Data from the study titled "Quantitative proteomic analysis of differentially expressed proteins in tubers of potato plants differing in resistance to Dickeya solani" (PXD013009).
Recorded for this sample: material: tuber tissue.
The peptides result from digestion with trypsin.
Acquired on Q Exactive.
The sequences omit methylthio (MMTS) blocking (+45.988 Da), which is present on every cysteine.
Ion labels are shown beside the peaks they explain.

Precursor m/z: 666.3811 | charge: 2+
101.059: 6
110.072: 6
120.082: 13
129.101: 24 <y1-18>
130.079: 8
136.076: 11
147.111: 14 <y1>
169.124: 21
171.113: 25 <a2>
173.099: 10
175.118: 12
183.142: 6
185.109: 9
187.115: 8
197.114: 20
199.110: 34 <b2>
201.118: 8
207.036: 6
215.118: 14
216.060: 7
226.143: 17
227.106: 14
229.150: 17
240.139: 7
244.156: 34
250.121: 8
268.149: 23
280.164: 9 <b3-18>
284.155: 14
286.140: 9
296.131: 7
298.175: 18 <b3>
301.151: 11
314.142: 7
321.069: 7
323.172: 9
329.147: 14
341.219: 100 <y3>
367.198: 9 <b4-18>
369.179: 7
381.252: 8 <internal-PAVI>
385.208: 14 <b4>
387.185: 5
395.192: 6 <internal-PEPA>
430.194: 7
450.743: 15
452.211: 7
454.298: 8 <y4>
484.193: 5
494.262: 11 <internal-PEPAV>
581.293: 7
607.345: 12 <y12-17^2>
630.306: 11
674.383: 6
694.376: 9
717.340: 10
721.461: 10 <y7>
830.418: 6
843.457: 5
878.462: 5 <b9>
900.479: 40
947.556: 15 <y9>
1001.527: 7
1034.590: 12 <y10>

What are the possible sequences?
TPVSPEPAVIPPK
Reliability: firm, 99%

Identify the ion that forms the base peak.
m/z 341.219 is due to y3, that is, the last 3 residues (PPK), charge 1+.

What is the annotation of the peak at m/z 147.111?
The ion y1 accounts for m/z 147.111: the last residue (K), charge 1+.

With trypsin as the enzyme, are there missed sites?
There are none.